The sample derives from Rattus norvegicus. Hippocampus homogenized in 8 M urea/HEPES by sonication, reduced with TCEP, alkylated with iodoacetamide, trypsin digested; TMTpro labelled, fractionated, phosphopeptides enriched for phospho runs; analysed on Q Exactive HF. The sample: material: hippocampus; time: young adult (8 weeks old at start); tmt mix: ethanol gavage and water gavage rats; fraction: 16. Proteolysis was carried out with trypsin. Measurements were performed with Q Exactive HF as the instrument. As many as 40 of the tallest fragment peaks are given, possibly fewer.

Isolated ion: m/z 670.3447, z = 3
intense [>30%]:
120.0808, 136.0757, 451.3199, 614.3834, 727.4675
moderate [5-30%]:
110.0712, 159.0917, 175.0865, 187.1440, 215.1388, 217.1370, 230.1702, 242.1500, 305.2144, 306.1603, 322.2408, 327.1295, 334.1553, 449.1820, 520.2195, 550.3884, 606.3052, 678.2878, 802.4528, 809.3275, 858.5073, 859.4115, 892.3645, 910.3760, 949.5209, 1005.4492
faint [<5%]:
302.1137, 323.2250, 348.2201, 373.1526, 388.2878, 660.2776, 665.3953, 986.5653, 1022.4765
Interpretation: FWDASAMTLQMLYK(tmtpro) (very strong)
Chemical formula: C87[13C]7H142N18[15N]2O24S2; Calculated mass: 2008.0123 Da; Mass error: -0.0 ppm; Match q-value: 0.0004; Protein match: Syntaxin binding protein 5L (Stxbp5l, D3ZU84); Position in protein: 474-487; Taxon: Rattus norvegicus; Residues whose order the peaks leave open: F1-W2, S5-A6
Peak identities: immonium F (120.0808), immonium Y (136.0757), immonium W (159.0917), int(TL-CO) (187.1440), int(TL) (215.1388), int(LQ) (242.1500), int(WD) (302.1137), intact tag (305.2144), a2 (306.1603), b2 (334.1553), int(WDA) (373.1526), b3 (449.1820), y1 (451.3199), b4 (520.2195), y2 (614.3834), b6-H2O (660.2776), b6 (678.2878), y3 (727.4675), b7 (809.3275), y4 (858.5073), b8-H2O (892.3645), b8 (910.3760), y5 (986.5653), b9-H2O (1005.4492)